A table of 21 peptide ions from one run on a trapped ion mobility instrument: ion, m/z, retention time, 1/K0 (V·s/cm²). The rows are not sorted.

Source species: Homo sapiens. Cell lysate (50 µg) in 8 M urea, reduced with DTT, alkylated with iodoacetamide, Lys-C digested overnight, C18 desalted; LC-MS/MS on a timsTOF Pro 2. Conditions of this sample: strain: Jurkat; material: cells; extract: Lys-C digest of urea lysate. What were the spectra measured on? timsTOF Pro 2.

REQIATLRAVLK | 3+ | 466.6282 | 26.6 min | 0.794
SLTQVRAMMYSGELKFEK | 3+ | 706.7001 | 34.1 min | 0.976
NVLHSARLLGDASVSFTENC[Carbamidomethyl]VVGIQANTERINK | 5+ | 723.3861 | 37.7 min | 0.999
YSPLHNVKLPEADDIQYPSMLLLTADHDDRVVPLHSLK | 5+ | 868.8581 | 40.9 min | 1.073
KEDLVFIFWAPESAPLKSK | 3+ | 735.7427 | 42.5 min | 0.955
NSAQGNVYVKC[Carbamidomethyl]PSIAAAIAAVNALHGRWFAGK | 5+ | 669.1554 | 45.5 min | 0.933
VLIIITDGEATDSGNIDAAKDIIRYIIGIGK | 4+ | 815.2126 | 54.0 min | 1.062
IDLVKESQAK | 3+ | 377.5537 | 21.1 min | 0.708
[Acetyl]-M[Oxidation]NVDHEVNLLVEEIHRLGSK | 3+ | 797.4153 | 45.9 min | 1.016
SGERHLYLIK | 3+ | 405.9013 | 22.5 min | 0.744
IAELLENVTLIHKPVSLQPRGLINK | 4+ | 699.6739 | 37.5 min | 0.982
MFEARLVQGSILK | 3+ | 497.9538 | 33.8 min | 0.825
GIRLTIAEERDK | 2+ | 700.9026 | 23.4 min | 1.007
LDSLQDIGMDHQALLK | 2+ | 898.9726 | 34.9 min | 1.145
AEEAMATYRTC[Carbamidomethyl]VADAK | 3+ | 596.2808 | 23.4 min | 0.848
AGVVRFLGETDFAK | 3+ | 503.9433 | 33.3 min | 0.831
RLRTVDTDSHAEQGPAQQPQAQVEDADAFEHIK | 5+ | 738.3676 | 26.3 min | 1.010
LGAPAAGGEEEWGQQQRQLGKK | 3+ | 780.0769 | 24.0 min | 0.999
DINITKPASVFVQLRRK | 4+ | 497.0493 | 32.5 min | 0.758
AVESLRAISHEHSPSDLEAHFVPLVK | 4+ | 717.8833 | 32.8 min | 1.012
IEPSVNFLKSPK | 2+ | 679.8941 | 29.9 min | 1.041